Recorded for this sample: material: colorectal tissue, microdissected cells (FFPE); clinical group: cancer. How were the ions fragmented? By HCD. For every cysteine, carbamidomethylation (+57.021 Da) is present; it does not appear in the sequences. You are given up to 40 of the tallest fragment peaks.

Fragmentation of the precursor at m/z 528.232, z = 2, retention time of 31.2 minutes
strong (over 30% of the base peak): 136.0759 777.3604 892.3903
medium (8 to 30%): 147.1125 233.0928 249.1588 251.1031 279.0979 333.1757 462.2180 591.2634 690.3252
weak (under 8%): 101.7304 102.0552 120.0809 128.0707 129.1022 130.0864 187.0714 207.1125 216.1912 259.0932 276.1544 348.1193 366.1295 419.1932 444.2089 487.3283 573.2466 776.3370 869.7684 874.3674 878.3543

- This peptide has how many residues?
  9 amino acid residues.

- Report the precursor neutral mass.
  Neutral mass: 1054.449 Da; formula: (m/z − 1.00728) × 2.

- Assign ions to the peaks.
  102.0552: imm(E); 129.1022: y1-18; 130.0864: y1-17; 136.0759: imm(Y); 147.1125: y1; 187.0714: int(EG); 251.1031: a2; 259.0932: int(EE); 276.1544: y2; 279.0979: b2; 333.1757: y3; 348.1193: b3-18; 366.1295: b3; 444.2089: y4-18; 462.2180: y4; 573.2466: y5-18; 591.2634: y5; 690.3252: y6; 777.3604: y7; 874.3674: y8-18; 892.3903: y8

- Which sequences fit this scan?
  YDSVEEGEK (prob. 0.99)

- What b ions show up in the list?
  b2 and b3.